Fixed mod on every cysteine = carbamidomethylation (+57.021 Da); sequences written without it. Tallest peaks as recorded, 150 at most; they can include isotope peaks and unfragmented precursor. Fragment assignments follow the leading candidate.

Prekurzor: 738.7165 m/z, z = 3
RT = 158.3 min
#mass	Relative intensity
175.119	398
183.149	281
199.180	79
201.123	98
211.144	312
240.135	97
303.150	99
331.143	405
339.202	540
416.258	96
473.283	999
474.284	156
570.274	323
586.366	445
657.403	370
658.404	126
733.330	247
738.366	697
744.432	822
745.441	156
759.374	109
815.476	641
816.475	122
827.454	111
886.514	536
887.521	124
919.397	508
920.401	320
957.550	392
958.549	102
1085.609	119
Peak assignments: y1 (175.12) | y4 (416.26) | y5 (473.28) | y6 (586.37) | y7 (657.40) | y8 (744.43) | y9 (815.48) | y10 (886.51) | y11 (957.55) | y12 (1085.61) | b3 (331.14) | b6 (570.27) | b7 (733.33) | b9 (919.40) | a3 (303.15) | internal-PL-CO (183.15) | internal-PL (211.14) | internal-PAA (240.14) | internal-PLQ (339.20) | y5 13C (474.28) | y7 13C (658.40) | y8 13C (745.44) | y9 13C (816.48) | y10 13C (887.52) | b9 13C (920.40) | y11 13C (958.55)
Proposed sequence: LGCPAAYGEPLQAAASALGAAVR (almost certain)
PTMs: only the fixed ones
Formula: C96H156N28O30S
Error: +0.6 ppm
Bonds covered: 14 of 22
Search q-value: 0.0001
Measured neutral mass: 2213.128 Da
Residues whose order the peaks leave open: L1-C3, P4-A6, G8-E9, P10-L11, A20-V22

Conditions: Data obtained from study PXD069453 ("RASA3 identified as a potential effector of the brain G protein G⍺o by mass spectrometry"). The specimen is from Mus musculus. Sample details: material: whole brain lysate immunoprecipitate; treatment: anti-Gαo IP, GDP; dose: 100 µM nucleotide; extract: gel plug in-gel tryptic digest. The peptides come from proteins digested with trypsin. Recorded on Q Exactive Plus.